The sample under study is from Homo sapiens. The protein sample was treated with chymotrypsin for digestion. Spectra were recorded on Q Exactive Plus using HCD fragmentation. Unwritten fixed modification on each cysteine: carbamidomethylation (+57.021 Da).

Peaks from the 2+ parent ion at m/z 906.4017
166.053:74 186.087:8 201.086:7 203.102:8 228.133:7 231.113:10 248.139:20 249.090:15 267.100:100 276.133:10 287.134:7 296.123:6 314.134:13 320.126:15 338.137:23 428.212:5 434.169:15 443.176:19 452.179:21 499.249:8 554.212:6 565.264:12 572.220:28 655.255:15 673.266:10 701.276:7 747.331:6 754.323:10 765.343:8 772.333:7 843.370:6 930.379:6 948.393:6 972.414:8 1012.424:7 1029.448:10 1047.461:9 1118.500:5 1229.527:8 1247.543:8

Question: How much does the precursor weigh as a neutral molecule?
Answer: 1810.789 Da, where the mass equals 2 times (m/z − 1.00728).

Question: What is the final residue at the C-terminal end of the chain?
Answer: Methionine (M).

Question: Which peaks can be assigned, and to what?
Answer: y2 267.10; y1 166.05; internal PTDEE 572.22; y3 338.14; y4 452.18; a2 248.14; internal PTDE 443.18; y2-H2O 249.09; y4-H2O 434.17; y3-H2O 320.13; internal PTD 314.13; y5 565.26; b9-H2O 1029.45; internal PTDEET 673.27; b2 276.13; b9 1047.46; b11-H2O 1229.53; internal NA 186.09; b11 1247.54; y2-CH4SO 203.10; y7 765.34; internal NAT 287.13; internal IN 228.13; internal AE 201.09; b6-NH3 701.28; y7-H2O 747.33; b8-H2O 930.38; b8 948.39; internal PTD-H2O 296.12; internal AEIN 428.21; b10 1118.50

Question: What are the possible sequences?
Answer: {"QFPTDEETVAEINATM(ox)": "99%"}

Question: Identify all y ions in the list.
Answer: y1, y2, y3, y4, y5 and y7.